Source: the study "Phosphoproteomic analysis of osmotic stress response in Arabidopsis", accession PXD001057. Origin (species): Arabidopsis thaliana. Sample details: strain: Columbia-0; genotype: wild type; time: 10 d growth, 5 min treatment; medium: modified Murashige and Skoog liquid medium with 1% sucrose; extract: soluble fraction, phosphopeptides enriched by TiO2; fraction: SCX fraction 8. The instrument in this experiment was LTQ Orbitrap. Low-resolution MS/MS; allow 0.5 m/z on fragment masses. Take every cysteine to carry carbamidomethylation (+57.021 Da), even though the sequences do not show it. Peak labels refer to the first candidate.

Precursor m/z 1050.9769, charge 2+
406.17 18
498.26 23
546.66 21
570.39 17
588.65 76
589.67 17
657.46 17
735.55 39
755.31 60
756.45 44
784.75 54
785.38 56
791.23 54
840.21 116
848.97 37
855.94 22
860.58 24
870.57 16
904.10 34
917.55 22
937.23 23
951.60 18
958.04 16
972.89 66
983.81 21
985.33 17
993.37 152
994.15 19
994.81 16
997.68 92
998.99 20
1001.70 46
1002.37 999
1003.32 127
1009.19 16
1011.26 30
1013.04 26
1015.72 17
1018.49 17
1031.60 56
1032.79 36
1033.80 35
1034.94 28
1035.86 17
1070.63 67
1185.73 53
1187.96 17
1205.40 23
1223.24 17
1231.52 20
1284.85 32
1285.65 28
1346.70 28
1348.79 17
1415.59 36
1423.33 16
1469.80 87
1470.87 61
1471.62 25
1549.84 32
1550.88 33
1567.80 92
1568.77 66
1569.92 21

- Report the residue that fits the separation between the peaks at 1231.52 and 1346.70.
  The observed gap, 115.18, agrees with the residue mass of aspartate (D), 115.03.

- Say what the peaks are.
  588.65 y(5), 755.31 y(6) +S(ph), 870.57 y(7) +D, 1070.63 y(9) +SL, 1185.73 y(10) +D, 1284.85 y(11) +V, 1567.80 y(14) +PGE, 1031.60 b(9), 1231.52 b(11) +SL, 1346.70 b(12) +D, 657.46 y(6)-H3PO4, 1469.80 y(14)-H3PO4, 1549.84 y(14)-H2O, 1550.88 y(14)-NH3, 735.55 y(14)-H3PO4 2+, 1415.59 b(13)-H3PO4, 1002.37 p-H3PO4 2+, 589.67 y(5) isotope, 1032.79 b(9) isotope, 1568.77 y(14) isotope

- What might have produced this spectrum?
  LYEQPGEVDSLDS(ph)PSKEK (90%); else LYEQPGEVDSLDSPS(ph)KEK (10%)
Positional isomers that this scan does not fully resolve.

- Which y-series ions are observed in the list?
  y5, y6, y7, y9, y10, y11 and y14.

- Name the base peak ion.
  The peak at m/z 1002.37 is p-H3PO4 2+: the whole peptide after loss of phosphoric acid.